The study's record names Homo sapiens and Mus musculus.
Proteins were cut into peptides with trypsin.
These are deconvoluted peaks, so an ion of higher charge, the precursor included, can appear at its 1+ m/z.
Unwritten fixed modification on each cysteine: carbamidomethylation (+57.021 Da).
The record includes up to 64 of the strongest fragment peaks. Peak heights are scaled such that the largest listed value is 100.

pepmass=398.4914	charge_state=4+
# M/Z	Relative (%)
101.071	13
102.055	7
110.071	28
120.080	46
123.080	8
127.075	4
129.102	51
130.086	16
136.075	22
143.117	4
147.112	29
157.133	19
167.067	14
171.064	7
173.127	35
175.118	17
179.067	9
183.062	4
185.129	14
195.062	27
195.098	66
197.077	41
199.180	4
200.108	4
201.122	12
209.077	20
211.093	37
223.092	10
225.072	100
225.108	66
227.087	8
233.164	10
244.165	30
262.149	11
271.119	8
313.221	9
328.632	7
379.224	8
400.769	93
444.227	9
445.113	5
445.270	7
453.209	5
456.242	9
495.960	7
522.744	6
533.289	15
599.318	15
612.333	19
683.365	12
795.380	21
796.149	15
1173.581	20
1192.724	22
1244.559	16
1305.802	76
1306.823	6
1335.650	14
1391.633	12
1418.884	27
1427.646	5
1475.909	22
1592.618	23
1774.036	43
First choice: DGLIIRKPVTVHSR
Certainty: confident
Modified residues: none; Elemental formula: C70H123N23O19; Monoisotopic mass: 1589.9366 Da; Explained intensity: 17%; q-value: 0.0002; From protein: Large ribosomal subunit protein eL19 (RPL19, P84098)
Peaks accounted for:
175.118	y1
262.149	y2
200.108	y3^2+
599.318	y5
1305.802	y11
1418.884	y12
1475.909	y13
1192.724	b11
110.071	imm H